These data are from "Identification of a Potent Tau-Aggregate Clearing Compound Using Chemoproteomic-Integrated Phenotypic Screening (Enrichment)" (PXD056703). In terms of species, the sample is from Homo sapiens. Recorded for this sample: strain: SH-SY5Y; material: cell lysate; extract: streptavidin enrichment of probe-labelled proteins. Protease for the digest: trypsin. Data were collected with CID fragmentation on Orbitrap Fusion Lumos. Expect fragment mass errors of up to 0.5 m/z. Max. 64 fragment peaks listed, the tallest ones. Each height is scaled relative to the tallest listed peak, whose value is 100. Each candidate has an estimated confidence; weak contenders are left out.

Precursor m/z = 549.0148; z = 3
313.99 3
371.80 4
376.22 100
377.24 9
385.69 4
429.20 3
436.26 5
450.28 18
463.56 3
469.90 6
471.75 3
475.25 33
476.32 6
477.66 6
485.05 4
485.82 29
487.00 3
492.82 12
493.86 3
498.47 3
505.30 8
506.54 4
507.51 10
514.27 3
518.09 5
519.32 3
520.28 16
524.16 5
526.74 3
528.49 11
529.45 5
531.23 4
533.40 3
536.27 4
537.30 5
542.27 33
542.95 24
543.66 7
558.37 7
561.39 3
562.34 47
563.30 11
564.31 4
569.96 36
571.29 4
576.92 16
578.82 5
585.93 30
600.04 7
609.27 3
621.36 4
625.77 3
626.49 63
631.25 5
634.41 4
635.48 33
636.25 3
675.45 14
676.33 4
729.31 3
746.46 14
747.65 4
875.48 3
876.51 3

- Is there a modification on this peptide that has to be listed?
  Yes, it bears a TMT 6/10/11-plex tag on K4 and a TMT 6/10/11-plex tag on K11.

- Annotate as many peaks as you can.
  376.22: y1, 475.25: y2, 562.34: y3, 675.45: y4, 746.46: y5, 875.48: y6, 385.69: b5^2, 450.28: b6^2, 542.27: b8^2, 585.93: b9^2, 635.48: b10^2, 576.92: b9-H2O^2, 626.49: b10-H2O^2, 485.82: b7^2 or y7-H2O^2, 377.24: y1 isotope, 476.32: y2 isotope, 563.30: y3 isotope, 676.33: y4 isotope, 747.65: y5 isotope

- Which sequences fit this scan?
    VAEK(tmt)LEALSVK(tmt): high, 98%

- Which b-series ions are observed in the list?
  b5, b6, b8, b9 and b10.

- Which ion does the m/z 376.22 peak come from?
  The signal at m/z 376.22 corresponds to y1, namely the last residue (K), charge 1+.

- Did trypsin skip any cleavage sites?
  Count: 1. Location: after K4.

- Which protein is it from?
  Ran-specific GTPase-activating protein (RANBP1, P43487), residues 180 to 190.